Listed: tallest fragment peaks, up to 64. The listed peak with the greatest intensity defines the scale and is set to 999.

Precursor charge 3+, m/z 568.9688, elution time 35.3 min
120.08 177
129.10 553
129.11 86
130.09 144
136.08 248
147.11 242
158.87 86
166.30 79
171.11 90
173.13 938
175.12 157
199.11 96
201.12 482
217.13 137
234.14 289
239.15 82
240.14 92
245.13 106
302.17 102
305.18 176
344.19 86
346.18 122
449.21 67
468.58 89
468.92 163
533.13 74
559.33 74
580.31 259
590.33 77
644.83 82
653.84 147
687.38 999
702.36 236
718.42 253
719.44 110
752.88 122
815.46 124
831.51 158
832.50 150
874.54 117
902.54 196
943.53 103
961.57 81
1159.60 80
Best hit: SITPFTDQKPGTSGLR
Confidence: near certain, 99%
Modifications: none; Theoretical neutral mass: 1703.8842 Da; Intensity explained: 59%; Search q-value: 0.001; Measured neutral mass: 1703.885 Da; Termini: one end was not made by the enzyme; Residues whose order the peaks leave open: S1-I2, T6-D7, G11-L15
Peak assignments:
120.08 177 immonium F
129.10 553 ?
129.11 86 immonium R
130.09 144 ?
136.08 248 ?
147.11 242 ?
158.87 86 ?
166.30 79 ?
171.11 90 GL internal
173.13 938 a2
175.12 157 y1
199.11 96 TP internal
201.12 482 b2
217.13 137 PF-CO internal
234.14 289 ?
239.15 82 ?
240.14 92 ?
245.13 106 PF internal
302.17 102 b3
305.18 176 ?
344.19 86 y7++
346.18 122 TPF internal
449.21 67 ?
468.58 89 y13+++
468.92 163 ?
533.13 74 ?
559.33 74 ?
580.31 259 y11++
590.33 77 y6
644.83 82 y12-H2O++
653.84 147 y12++
687.38 999 y7
702.36 236 y13++
718.42 253 ?
719.44 110 ?
752.88 122 y14++
815.46 124 y8
831.51 158 ?
832.50 150 ?
874.54 117 ?
902.54 196 ?
943.53 103 y9
961.57 81 ?
1159.60 80 y11

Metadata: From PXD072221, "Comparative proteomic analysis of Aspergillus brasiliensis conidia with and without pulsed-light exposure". The sample under study is from Aspergillus brasiliensis CBS 101740. Recorded for this sample: strain: CBS 101740; material: conidia; treatment: untreated control; dose: 0 J/cm2. The peptides result from digestion with trypsin. For these measurements the instrument was Q Exactive HF.